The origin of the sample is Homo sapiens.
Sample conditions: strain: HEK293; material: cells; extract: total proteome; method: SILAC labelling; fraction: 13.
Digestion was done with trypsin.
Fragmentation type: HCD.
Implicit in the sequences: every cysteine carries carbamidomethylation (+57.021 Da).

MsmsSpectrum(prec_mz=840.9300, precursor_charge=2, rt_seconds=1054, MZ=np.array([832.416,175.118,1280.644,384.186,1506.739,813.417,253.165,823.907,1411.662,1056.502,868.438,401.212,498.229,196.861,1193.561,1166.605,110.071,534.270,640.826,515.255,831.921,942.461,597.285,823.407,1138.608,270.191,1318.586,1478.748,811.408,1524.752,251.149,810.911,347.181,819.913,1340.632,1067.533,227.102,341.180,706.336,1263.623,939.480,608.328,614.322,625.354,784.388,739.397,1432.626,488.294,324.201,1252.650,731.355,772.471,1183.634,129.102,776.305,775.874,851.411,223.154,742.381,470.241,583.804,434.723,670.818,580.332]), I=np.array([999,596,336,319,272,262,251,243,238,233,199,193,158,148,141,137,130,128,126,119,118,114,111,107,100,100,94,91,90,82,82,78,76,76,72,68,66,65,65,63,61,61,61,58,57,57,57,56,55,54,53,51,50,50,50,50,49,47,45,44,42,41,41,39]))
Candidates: {"LRAFHNEAQVNPER": "99%"}
Modifications: none
Molecular formula: C72H113N25O22
Theoretical neutral mass: 1679.8492 Da
Explained intensity: 81%
Bond coverage: 12 of 13
From protein: T-complex protein 1 subunit alpha (TCP1, P17987)
Organism: Homo sapiens
Neutral mass: 1679.845 Da
Order not shown by the fragments: P12-E13
Annotation:
110.07,imm. H
175.12,y1
227.10,int(PE)
253.17,b2-NH3
270.19,b2
324.20,b3-NH3
384.19,y3-NH3
401.21,y3
434.72,b7^2+
470.24,b8^2+
488.29,b4
498.23,y4-NH3
515.26,y4
534.27,b9^2+
583.80,b10^2+
597.29,y10^2+
608.33,b5-NH3
614.32,y5
625.35,b5
640.83,b11^2+
670.82,y11^2+
706.34,y12^2+
739.40,b6
742.38,y6
775.87,y13-NH3^2+
784.39,y13^2+
813.42,y7
831.92,p-H2O^2+
832.42,p-NH3^2+
851.41,b7-NH3
868.44,b7
939.48,b8
942.46,y8
1056.50,y9
1067.53,b9
1138.61,a10
1166.61,b10
1193.56,y10
1252.65,a11
1263.62,b11-NH3
1280.64,b11
1340.63,y11
1411.66,y12
1478.75,a13
1506.74,b13